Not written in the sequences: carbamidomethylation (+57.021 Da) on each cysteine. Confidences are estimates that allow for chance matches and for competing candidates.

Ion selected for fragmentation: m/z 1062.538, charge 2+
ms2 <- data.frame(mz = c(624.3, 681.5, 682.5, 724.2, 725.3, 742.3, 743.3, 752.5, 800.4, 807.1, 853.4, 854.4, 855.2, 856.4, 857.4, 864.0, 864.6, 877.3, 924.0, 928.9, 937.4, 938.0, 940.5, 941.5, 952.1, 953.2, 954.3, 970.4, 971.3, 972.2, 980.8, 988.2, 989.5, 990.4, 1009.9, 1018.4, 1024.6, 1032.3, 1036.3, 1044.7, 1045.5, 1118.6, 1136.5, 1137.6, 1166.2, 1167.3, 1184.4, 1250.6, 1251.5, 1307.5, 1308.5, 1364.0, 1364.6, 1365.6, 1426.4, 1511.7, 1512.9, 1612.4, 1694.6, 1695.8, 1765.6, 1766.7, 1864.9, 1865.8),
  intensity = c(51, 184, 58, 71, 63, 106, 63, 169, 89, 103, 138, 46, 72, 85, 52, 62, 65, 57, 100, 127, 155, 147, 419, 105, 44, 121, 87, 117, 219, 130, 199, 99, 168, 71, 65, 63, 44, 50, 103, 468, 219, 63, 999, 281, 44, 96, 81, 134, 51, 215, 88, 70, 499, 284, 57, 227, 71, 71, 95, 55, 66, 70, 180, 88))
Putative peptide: SYFNTFGGNPVSTAGGHAVLK
Reliability: very high
Theoretical neutral mass: 2123.0436 Da
Share of listed intensity explained: 69%
Bond coverage: 17 of 20
Order not fixed by the main ion series: S1-Y2, P10-V11, G16-H17
Assigned peaks: 624.3 y6, 681.5 y7, 752.5 y8, 853.4 y9, 940.5 y10, 1136.5 y12, 1250.6 y13, 1307.5 y14, 1364.6 y15, 1511.7 y16, 807.1 y17++, 864.0 y18++, 937.4 y19++, 988.2 b9, 1184.4 b11, 1694.6 b17, 1765.6 b18, 1864.9 b19, 989.5 b20++, 1118.6 y12-H2O, 742.3 b6-H2O, 800.4 b7-NH3, 856.4 b8-H2O, 970.4 b9-H2O, 971.3 b9-NH3, 682.5 y7 isotope, 854.4 y9 isotope, 941.5 y10 isotope, 972.2 b9-NH3 isotope, 1137.6 y12 isotope, 1251.5 y13 isotope, 1308.5 y14 isotope, 1365.6 y15 isotope, 1512.9 y16 isotope, 1695.8 b17 isotope, 1766.7 b18 isotope, 1865.8 b19 isotope

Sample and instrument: Species sampled: Oryza sativa. Protein cleavage by trypsin. Which instrument? LTQ Orbitrap. Low-resolution MS/MS; allow 0.5 m/z on fragment masses.